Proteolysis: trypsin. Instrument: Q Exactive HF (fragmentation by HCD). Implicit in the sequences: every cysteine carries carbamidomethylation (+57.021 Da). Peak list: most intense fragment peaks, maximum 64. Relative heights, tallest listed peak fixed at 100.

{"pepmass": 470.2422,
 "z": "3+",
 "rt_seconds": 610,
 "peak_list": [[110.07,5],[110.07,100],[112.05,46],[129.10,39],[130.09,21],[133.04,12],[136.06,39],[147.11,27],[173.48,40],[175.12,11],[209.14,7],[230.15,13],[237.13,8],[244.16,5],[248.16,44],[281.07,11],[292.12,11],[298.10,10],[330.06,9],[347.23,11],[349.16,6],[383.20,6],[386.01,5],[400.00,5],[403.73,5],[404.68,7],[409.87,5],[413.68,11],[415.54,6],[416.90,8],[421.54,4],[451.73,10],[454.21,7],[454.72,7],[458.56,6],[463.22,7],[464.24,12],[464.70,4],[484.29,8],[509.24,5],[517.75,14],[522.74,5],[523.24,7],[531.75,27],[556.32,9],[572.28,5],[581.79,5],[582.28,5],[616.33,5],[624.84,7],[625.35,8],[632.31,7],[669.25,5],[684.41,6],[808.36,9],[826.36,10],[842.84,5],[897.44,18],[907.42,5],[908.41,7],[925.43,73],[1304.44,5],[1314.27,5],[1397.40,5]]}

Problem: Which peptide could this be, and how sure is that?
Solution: CHERAATVHVTK
Confidence: very high

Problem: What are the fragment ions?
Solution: 147.11 (y1 +K), 248.16 (y2 +T), 347.23 (y3 +V), 484.29 (y4 +H), 684.41 (y6 +TV), 556.32 (y10++), 624.84 (y11++ +H), 416.90 (y11+++), 298.10 (b2 +CH), 292.12 (b4++ +ER), 826.36 (b7 +AAT), 413.68 (b7++), 925.43 (b8 +V), 463.22 (b8++), 531.75 (b9++ +H), 129.10 (y1-H2O), 130.09 (y1-NH3), 230.15 (y2-H2O), 616.33 (y11-NH3++), 808.36 (b7-H2O), 404.68 (b7-H2O++), 907.42 (b8-H2O), 908.41 (b8-NH3), 454.21 (b8-H2O++), 522.74 (b9-H2O++), 523.24 (b9-NH3++), 572.28 (b10-H2O++), 133.04 (a1), 897.44 (a8), 464.24 (prec-H2O+++), 209.14 (internal VH-CO), 237.13 (internal VH), 110.07 (imm(H)), 454.72 (b8-H2O++ M+1), 625.35 (y11++ M+1)